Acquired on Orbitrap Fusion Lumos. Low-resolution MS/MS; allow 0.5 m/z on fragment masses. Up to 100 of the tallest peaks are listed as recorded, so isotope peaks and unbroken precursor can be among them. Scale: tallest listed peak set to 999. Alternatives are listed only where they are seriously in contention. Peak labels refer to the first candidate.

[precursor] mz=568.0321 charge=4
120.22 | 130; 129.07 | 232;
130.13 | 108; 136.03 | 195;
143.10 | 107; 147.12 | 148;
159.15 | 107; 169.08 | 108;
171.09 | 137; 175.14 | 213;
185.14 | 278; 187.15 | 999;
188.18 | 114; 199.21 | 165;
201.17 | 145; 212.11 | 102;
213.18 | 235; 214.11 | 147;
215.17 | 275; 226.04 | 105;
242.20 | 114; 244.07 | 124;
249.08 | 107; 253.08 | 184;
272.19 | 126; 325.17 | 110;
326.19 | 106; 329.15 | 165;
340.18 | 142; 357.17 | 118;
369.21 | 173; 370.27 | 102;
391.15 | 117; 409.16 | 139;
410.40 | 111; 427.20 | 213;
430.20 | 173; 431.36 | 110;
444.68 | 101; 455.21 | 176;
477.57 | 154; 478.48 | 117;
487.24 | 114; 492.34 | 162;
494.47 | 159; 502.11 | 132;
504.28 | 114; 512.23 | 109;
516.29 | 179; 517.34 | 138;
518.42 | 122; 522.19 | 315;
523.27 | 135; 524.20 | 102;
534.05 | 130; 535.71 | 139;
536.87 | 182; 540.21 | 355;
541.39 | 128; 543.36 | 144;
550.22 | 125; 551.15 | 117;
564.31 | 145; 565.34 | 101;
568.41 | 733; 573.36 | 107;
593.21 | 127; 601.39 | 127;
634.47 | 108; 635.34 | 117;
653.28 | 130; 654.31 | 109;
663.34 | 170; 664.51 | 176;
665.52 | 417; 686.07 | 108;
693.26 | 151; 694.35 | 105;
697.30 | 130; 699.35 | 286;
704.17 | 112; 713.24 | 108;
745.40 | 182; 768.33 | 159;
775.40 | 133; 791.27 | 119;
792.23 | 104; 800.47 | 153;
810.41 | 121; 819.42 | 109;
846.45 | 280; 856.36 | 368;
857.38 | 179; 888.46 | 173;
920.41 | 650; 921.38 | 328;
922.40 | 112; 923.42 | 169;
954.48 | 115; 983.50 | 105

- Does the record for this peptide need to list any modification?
  Yes, report oxidation on M10.

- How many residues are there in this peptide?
  Length: 21 residues.

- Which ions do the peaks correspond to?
  m/z 175.14: y1
m/z 253.08: b2
m/z 272.19: y2
m/z 329.15: y3
m/z 340.18: b3
m/z 409.16: b4-H2O
m/z 427.20: b4
m/z 430.20: y4
m/z 522.19: b5-H2O
m/z 523.27: b5-H2O iso1
m/z 540.21: b5
m/z 541.39: b5 iso1
m/z 543.36: y5
m/z 653.28: b6
m/z 665.52: y12++
m/z 699.35: y7
m/z 846.45: y8
m/z 856.36: y16-H2O++
m/z 920.41: b17++
m/z 983.50: y9

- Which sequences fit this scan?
  DHSSLLQGTM[+15.9949]AEHFGVLTGPR
Estimated probability: 99%

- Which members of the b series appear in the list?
  b2, b3, b4, b5, b6 and b17.

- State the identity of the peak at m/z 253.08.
  Assignment for m/z 253.08: b2, i.e. the first 2 residues (DH), charge 1+.